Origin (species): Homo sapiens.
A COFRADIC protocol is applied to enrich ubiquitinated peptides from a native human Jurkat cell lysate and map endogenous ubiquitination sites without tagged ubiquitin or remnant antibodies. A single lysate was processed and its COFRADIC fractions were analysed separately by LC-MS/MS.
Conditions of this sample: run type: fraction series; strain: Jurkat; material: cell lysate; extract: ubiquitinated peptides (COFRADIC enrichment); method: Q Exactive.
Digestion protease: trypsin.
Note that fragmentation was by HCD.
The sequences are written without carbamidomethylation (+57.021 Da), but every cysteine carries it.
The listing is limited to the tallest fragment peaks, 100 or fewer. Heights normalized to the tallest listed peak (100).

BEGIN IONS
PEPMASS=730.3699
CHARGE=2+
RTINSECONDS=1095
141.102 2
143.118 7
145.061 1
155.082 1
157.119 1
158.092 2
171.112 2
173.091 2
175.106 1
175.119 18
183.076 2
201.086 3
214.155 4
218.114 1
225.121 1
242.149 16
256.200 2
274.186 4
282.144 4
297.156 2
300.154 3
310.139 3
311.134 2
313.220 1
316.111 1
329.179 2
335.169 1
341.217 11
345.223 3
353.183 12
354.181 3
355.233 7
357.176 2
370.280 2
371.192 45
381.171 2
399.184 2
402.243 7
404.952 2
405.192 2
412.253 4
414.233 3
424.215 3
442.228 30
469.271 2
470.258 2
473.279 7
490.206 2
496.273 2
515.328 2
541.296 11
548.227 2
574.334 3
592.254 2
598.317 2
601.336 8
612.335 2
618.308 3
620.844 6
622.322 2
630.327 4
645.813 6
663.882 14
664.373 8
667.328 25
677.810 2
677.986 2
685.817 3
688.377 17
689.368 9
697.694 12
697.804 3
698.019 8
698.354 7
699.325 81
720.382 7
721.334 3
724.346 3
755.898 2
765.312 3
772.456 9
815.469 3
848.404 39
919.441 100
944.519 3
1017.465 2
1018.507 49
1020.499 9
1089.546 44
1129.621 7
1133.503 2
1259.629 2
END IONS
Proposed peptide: AEK[Acetyl]AVACSGAAQVR
Confidence in the match: fairly confident
Next best: [Acetyl]-AEKAVACSGAAQVR (doubtful)
PTMs: acetylation on K3 | Chemical formula: C59H102N20O21S | Calculated mass: 1458.7249 Da | Bond coverage: 11 of 13 | Taxon: Homo sapiens | Precursor neutral mass: 1458.725 Da
Matched peaks, assuming the first: {"143.12": "imm(K(ac))", "145.06": "internal SG", "158.09": "y1-17", "171.11": "internal AV", "173.09": "a2", "175.12": "y1", "183.08": "b2-18", "201.09": "b2", "214.16": "internal K[Acetyl]A-28", "242.15": "internal K[Acetyl]A", "274.19": "y2", "282.14": "internal EK[Acetyl]-18", "300.15": "internal EK[Acetyl]", "341.22": "internal K[Acetyl]AV", "353.18": "b3-18", "371.19": "b3", "402.24": "y3", "412.25": "internal K[Acetyl]AVA", "414.23": "a4", "424.22": "b4-18", "442.23": "b4", "470.26": "internal EK[Acetyl]AV", "473.28": "y4", "541.30": "b5", "601.34": "y6", "612.34": "b6", "630.33": "y12(2+)", "688.38": "y7", "848.40": "y8", "919.44": "y9", "1018.51": "y10", "1089.55": "y11", "1259.63": "y12"}